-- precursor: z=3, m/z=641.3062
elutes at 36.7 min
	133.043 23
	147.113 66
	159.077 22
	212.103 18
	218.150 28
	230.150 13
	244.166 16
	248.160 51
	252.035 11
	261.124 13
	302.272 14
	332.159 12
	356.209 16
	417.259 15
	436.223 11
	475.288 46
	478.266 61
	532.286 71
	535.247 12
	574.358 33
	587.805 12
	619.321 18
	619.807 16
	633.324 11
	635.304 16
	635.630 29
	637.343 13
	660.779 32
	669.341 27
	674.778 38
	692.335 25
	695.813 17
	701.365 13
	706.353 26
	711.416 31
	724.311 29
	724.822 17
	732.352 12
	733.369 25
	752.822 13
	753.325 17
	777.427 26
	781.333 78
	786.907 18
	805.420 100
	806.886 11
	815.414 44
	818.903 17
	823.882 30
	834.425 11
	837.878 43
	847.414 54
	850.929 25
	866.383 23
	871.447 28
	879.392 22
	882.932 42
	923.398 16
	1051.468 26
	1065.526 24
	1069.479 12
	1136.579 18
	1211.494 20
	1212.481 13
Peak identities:
- 133.04: imm. C(cam)
- 147.11: y1
- 230.15: y2-H2O
- 248.16: y2
- 356.21: y7²⁺
- 417.26: b3
- 436.22: y8²⁺
- 475.29: y5
- 532.29: b4
- 574.36: y6
- 619.32: b5
- 635.30: precursor-H2O³⁺
- 635.63: precursor-NH3³⁺
- 674.78: b11²⁺
- 695.81: y13²⁺
- 706.35: b6
- 711.42: y7
- 724.31: b12²⁺
- 752.82: b13²⁺
- 753.33: y14²⁺
- 781.33: b14²⁺
- 837.88: b15²⁺
- 866.38: b7
- 871.45: y8
- 879.39: b16-H2O²⁺
- 923.40: b8
- 1051.47: b9
- 1211.49: b10
Shortlist: {"RLFN[+0.9840]SSC[+57.0215]GQC[+57.0215]HVGGITK": "99%"}
PTMs: deamidation on N4, carbamidomethylation on C7 and carbamidomethylation on C10
Error: +1.7 ppm
Matched intensity: 50%
Backbone bonds with an ion: 14 of 16
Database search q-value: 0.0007
Protein's organism: Ectocarpus siliculosus
Stretches of unproven order: R1-F3

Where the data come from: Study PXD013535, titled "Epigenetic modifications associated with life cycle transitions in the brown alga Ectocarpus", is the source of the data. The sample under study is from Ectocarpus siliculosus. Experimental condition: strain: Ec32; material: histones from isolated nuclei; extract: acid-extracted histones, SDS-PAGE gel band, protease digest. Peptides were produced with trypsin as the protease. Acquisition: HCD on Q Exactive HF-X.